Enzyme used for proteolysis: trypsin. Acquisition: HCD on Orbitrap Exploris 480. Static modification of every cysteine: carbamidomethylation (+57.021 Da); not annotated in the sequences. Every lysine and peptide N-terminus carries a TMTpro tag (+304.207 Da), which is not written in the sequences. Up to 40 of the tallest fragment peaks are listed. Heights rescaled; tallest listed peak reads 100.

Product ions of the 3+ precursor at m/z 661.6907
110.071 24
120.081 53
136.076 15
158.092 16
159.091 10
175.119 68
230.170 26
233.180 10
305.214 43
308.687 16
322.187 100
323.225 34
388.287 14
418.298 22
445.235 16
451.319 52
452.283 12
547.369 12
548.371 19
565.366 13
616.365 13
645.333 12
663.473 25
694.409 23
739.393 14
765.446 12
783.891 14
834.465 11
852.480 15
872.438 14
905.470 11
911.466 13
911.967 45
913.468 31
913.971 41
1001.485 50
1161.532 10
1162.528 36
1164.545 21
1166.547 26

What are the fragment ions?
- 120.081: immonium F
- 158.092: y1-NH3
- 159.091: immonium W
- 175.119: y1
- 305.214: tag ion
- 308.687: y4++
- 418.298: b1
- 445.235: y7++
- 565.366: b2
- 616.365: y4
- 645.333: y11++
- 694.409: b3
- 765.446: b4
- 834.465: b5-H2O
- 852.480: b5
- 872.438: y7-NH3
- 1001.485: y8-NH3

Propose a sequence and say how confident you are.
LFEASIETGDRVWR, confident

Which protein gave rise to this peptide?
Cytosol aminopeptidase (LAP3, P28838), residues 418 to 431.

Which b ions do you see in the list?
b1, b2, b3, b4 and b5.

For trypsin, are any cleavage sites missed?
The enzyme failed to cut after R11, giving a count of 1.

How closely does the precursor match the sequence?
Error in ppm: -2.2 (calculated m/z 661.6921).